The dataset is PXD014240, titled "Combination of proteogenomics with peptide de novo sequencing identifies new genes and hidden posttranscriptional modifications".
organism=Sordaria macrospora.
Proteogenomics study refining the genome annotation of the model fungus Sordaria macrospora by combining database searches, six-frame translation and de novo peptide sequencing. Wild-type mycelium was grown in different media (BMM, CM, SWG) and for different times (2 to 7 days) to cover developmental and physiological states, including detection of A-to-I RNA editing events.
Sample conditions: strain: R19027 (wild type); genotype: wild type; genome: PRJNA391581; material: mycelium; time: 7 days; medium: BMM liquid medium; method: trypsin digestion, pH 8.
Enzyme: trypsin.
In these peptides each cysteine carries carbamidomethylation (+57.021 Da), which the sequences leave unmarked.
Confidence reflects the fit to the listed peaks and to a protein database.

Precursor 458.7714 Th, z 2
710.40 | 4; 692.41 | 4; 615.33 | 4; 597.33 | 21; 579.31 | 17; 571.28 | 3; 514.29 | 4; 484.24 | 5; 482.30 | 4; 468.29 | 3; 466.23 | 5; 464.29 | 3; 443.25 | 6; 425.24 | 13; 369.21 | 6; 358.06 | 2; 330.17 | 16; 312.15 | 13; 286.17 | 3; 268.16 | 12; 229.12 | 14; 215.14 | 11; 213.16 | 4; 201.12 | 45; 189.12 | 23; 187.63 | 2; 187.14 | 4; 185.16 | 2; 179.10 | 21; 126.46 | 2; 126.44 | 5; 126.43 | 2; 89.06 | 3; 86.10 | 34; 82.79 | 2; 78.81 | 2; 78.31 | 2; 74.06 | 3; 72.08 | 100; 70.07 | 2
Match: DLTIATIVA (0.99)
Molecular formula: C41H73N9O14 | Theoretical neutral mass: 915.5277 Da | Matched intensity: 76% | Bonds covered: 5 of 8 | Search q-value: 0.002 | Protein: MGS-like domain-containing protein (SMACR_05730, A0A8S8ZBR0) | Location: 418-426 | Observed mass: 915.528 Da | Peptide ends: one end was not made by the enzyme | Order not fixed by the main ion series: D1-L2, T6-I7, V8-A9
Fragment ions:
- V immonium, 72.08
- T immonium, 74.06
- L/I immonium, 86.10
- IV-CO internal, 185.16
- LT-CO internal, 187.14
- y2, 189.12
- a2, 201.12
- IV internal, 213.16
- LT internal, 215.14
- b2, 229.12
- TIA-H2O internal, 268.16
- TIA internal, 286.17
- b3-H2O, 312.15
- b3, 330.17
- b4-H2O, 425.24
- b4, 443.25
- b5, 514.29
- b6-H2O, 597.33